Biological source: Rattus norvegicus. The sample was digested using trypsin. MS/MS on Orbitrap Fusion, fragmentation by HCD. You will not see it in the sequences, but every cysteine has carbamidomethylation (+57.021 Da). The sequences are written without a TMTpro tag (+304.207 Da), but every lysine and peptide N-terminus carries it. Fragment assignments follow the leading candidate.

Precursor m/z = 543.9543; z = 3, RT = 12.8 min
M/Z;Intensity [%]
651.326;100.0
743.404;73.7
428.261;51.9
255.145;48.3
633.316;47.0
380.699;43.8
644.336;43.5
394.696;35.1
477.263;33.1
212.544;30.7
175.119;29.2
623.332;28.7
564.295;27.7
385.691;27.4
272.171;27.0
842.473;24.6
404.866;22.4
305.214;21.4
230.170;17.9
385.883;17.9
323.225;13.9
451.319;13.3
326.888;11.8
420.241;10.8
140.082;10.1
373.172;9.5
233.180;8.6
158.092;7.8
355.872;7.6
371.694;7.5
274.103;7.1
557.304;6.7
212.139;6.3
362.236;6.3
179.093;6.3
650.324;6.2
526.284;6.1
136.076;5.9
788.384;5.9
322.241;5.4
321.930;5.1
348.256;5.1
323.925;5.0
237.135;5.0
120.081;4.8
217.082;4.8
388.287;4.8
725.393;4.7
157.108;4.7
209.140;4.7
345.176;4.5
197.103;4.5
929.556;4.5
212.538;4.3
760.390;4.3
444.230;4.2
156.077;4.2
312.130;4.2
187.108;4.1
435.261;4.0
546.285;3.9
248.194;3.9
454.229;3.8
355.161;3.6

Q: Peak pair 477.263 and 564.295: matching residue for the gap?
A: Observed difference: 87.032. Matching residue: serine (S). Residue mass: 87.032.

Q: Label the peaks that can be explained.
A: y1 = 175.119 | y2 = 272.171 | y4 = 428.261 | y5 = 557.304 | y6 = 644.336 | y7 = 743.404 | y8 = 842.473 | b1 = 362.236 | b2 = 477.263 | b3 = 564.295 | b4 = 651.326 | b5 = 788.384 | b5²⁺ = 394.696 | b6²⁺ = 444.230 | y1-H2O = 157.108 | y1-NH3 = 158.092 | y2-NH3 = 255.145 | y7-H2O = 725.393 | b3-H2O = 546.285 | b4-H2O = 633.316 | b5-H2O²⁺ = 385.691 | a4 = 623.332 | a5 = 760.390 | int VS = 187.108 | int HV-CO = 209.140 | int SE = 217.082 | int HV = 237.135 | int SEG = 274.103 | int SSH = 312.130 | int VSEG = 373.172 | intact tag = 305.214

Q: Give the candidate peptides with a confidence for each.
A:
- GDSSHVVSEGVPR	99%

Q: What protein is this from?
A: Cappuccino homolog (Mouse) (Bloc1s4, A6IJX8), residues 107 to 119.

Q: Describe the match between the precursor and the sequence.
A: The computed m/z is 543.9554; the error is therefore -2.0 ppm.